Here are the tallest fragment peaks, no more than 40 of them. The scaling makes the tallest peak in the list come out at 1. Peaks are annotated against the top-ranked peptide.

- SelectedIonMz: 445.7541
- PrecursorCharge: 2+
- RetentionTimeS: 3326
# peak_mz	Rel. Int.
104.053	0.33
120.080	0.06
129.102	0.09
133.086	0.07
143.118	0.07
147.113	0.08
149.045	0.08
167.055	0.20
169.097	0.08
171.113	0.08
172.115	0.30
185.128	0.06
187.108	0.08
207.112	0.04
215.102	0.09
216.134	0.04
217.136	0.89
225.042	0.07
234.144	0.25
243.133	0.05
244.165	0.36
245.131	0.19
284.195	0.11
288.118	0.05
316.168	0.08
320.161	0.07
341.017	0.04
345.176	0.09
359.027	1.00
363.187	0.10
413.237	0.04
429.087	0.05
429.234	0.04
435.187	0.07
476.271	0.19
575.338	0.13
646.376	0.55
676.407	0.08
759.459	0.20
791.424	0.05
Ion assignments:
m/z 104.053: M immonium
m/z 129.102: y1-H2O
m/z 143.118: internal AV-CO
m/z 147.113: y1
m/z 171.113: internal AV
m/z 185.128: internal LA
m/z 216.134: y2-H2O
m/z 217.136: a2
m/z 234.144: y2
m/z 243.133: internal LE
m/z 245.131: b2
m/z 284.195: internal LAV
m/z 316.168: b3
m/z 345.176: y3-H2O
m/z 363.187: y3
m/z 413.237: internal AVLE
m/z 429.234: internal VLES
m/z 476.271: y4
m/z 575.338: y5
m/z 646.376: y6
m/z 759.459: y7
Candidates, best first:
  MLAVLESK 99%
Mods: none | Formula: C39H71N9O12S | Monoisotopic mass: 889.4943 Da | Bond coverage: 7 of 7 | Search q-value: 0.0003 | Neutral mass: 889.494 Da | Residues the ladder does not order: none

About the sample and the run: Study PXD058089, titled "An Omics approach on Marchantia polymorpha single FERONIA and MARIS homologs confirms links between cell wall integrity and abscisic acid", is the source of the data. Sampled organism(s): Marchantia polymorpha. Sample details: run type: fraction series; material: thallus with rhizoids; pooled conditions: Tak-1, Tak-2, Mpfer-1, Mpmri-1; extract: strong cation exchange fractionation; fraction: SCX fraction 6. Digested with trypsin. For these measurements the instrument was Q Exactive Plus and fragmentation was done by HCD.